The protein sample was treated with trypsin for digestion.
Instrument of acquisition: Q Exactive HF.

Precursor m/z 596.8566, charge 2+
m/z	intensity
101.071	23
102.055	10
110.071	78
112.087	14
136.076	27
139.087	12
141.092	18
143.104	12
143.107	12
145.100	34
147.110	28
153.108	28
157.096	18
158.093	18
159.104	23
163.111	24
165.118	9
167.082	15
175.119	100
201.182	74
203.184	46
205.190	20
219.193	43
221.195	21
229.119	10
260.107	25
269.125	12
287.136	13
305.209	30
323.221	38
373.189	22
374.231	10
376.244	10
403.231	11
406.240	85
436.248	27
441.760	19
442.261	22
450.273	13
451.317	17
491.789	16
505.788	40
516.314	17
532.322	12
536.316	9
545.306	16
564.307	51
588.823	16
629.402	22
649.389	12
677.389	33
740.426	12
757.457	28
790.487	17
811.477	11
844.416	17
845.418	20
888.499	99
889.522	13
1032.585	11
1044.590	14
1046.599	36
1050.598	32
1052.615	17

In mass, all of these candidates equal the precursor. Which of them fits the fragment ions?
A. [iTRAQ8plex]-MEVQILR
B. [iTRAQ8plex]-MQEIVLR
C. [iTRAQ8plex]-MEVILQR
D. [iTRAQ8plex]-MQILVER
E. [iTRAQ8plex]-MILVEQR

Option D. How many b and y ions does each candidate match? 3 for A, 5 for B, 3 for C, 9 for D and 3 for E.

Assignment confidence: 0.95
Peak identities: 175.119: y1, 403.231: y3, 516.314: y4, 629.402: y5, 757.457: y6, 436.248: b1, 564.307: b2, 677.389: b3, 790.487: b4, 158.093: y1-NH3, 287.136: y2-NH3, 740.426: y6-NH3, 536.316: a2, 649.389: a3, 101.071: Imm-Q, 102.055: Imm-E, 112.087: Imm-R-NH3